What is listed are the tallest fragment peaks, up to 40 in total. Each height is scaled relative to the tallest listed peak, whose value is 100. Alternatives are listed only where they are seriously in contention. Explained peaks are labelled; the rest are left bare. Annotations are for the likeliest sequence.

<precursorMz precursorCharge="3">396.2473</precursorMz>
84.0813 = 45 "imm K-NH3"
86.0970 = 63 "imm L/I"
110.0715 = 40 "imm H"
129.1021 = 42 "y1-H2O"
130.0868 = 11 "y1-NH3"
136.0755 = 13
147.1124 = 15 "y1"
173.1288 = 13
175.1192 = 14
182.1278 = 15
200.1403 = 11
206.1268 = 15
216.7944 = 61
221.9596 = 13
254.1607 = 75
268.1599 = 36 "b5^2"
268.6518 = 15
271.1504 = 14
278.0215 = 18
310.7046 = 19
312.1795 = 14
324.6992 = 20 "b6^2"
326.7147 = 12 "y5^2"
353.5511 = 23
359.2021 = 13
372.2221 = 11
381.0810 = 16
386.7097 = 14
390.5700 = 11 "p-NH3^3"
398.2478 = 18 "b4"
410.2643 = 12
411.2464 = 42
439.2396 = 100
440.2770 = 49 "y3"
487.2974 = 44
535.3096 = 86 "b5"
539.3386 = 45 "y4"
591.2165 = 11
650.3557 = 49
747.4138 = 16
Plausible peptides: {"ARLGHLVHRK": 0.99}
Elemental formula: C52H91N21O11
Monoisotopic mass: 1185.7207 Da
Mass error: -0.5 ppm
Intensity explained: 43%
Cleavages seen: 5 of 9
Protein: Large ribosomal subunit protein eL8 (Rpl7a, P12970)

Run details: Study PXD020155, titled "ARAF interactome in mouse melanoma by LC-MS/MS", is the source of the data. Taxon: Mus musculus. The sample: strain: NRAS-mutated mouse melanoma cells; material: cultured melanoma cells; medium: HAM F-12 with 10% fetal bovine serum; extract: anti-ARAF immunoprecipitation, on-bead tryptic digest. Proteins were digested with trypsin. Run on Q Exactive HF-X, fragmented with HCD.